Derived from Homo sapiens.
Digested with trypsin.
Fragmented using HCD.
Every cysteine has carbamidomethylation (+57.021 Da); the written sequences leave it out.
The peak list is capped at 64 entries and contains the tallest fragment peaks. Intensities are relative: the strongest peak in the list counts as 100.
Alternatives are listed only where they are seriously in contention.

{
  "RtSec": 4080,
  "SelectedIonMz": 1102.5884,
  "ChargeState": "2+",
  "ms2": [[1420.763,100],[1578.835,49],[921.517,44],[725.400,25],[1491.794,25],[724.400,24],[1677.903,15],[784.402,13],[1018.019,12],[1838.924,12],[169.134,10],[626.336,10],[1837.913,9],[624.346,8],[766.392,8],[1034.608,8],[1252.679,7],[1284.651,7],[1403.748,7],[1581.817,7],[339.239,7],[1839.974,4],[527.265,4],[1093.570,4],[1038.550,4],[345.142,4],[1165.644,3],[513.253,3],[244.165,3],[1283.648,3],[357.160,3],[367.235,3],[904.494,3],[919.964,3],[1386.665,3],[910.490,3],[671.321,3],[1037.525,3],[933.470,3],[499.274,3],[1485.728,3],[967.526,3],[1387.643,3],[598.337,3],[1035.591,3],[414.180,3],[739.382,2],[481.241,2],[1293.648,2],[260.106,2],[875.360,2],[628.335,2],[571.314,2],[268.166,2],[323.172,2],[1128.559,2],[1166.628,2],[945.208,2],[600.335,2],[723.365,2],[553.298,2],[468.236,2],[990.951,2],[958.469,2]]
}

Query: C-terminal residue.
Lysine, symbol K.

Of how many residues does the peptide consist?
Number of residues: 21.

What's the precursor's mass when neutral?
2203.162 Da, which is the difference m/z − 1.00728 multiplied by 2.

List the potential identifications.
1. LGPVCVSAPASMLPVTSSRFK, probability 99%

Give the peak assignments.
ion	m/z
y5	624.346
y6	725.400
y8	921.517
y9	1034.608
y10	1165.644
y11	1252.679
y13	1420.763
y14	1491.794
y15	1578.835
y16	1677.903
y17	1837.913
b3	268.166
b4	367.235
b5	527.265
b6	626.336
b8	784.402
b13	1283.648
y8-NH3	904.494
y13-NH3	1403.748
y20-NH3(2+)	1037.525
b8-H2O	766.392
a4	339.239
a5	499.274
a6	598.337
p-H2O(2+)	1093.570
int(VC)	260.106
int(PVC)	357.160
int(GPVC)	414.180
y17 13C	1838.924

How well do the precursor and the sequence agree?
Using the theoretical m/z of 1102.5819, one obtains an error of +5.9 ppm.

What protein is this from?
PR domain zinc finger protein 2 (PRDM2, Q13029), residues 714 to 734.

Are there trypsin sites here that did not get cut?
1: after R19.

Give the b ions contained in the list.
b3, b4, b5, b6, b8 and b13.